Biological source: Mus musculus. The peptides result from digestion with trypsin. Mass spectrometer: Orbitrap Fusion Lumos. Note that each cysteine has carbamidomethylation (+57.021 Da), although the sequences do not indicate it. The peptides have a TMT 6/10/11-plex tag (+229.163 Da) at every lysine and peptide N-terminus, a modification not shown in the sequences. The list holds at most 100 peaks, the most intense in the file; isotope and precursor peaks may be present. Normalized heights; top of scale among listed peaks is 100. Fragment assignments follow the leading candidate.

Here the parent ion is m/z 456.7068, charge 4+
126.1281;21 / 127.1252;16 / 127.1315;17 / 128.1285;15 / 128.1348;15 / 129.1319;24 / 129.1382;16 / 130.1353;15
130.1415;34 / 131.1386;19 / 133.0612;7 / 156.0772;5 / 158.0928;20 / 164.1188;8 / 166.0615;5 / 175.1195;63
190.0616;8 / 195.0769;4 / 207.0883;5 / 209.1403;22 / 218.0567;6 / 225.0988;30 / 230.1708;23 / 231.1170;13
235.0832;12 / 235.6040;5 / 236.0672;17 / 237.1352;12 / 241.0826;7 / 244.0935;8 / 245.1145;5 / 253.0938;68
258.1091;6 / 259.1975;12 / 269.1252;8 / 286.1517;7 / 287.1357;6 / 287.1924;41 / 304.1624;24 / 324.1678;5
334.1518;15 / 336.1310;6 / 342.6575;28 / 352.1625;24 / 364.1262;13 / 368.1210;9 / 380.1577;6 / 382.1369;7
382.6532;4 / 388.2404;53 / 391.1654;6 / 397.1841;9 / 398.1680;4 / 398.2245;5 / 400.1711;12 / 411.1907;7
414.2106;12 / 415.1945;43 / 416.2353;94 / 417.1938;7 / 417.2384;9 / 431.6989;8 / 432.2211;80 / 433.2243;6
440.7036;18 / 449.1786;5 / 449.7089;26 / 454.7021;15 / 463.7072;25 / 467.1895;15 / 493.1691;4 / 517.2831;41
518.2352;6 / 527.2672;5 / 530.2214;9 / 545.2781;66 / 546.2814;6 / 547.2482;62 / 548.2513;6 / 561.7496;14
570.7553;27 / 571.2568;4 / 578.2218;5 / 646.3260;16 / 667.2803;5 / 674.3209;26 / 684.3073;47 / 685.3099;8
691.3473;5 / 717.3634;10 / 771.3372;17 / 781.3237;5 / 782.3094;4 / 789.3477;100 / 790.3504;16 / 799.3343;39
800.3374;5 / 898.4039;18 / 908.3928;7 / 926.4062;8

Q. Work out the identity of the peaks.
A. {"175.1195": "y1 +R", "304.1624": "y2 +E", "432.2211": "y3 +Q", "547.2482": "y4 +D", "684.3073": "y5 +H", "342.6575": "y5(2+)", "799.3343": "y6 +D", "400.1711": "y6(2+)", "898.4039": "y7 +V", "449.7089": "y7(2+)", "518.2352": "y8(2+) +H", "287.1924": "b1 +G", "416.2353": "b2 +E", "545.2781": "b3 +E", "674.3209": "b4 +E", "789.3477": "b5 +D", "926.4062": "b6 +H", "463.7072": "b6(2+)", "570.7553": "b8(2+) +VD", "158.0928": "y1-17", "286.1517": "y2-18", "287.1357": "y2-17", "414.2106": "y3-18", "415.1945": "y3-17", "530.2214": "y4-17", "667.2803": "y5-17", "781.3237": "y6-18", "782.3094": "y6-17", "391.1654": "y6-18(2+)", "440.7036": "y7-18(2+)", "398.2245": "b2-18", "527.2672": "b3-18", "771.3372": "b5-18", "908.3928": "b6-18", "454.7021": "b6-18(2+)", "561.7496": "b8-18(2+)", "259.1975": "a1", "388.2404": "a2", "517.2831": "a3", "646.3260": "a4", "209.1403": "int(HV-28)", "225.0988": "int(DH-28)", "237.1352": "int(HV)", "244.0935": "int(DQ)", "253.0938": "int(DH)", "258.1091": "int(QE)", "352.1625": "int(DHV)", "364.1262": "int(EDH-18)", "368.1210": "int(DHD)", "382.1369": "int(EDH)", "467.1895": "int(DHVD)", "230.1708": "whole tag", "126.1281": "reporter", "127.1252": "reporter", "127.1315": "reporter", "128.1285": "reporter", "128.1348": "reporter", "129.1319": "reporter", "129.1382": "reporter", "130.1353": "reporter", "130.1415": "reporter", "131.1386": "reporter", "417.2384": "b2 13C", "433.2243": "y3 13C", "546.2814": "b3 13C", "548.2513": "y4 13C", "571.2568": "b8(2+) 13C", "685.3099": "y5 13C", "790.3504": "b5 13C", "800.3374": "y6 13C"}

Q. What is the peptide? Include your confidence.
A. {"GEEEDHVDHDQER": 0.99}

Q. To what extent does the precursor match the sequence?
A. Error +3.3 ppm vs. calculated m/z 456.7053.

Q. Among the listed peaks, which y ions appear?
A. y1, y2, y3, y4, y5, y6, y7 and y8.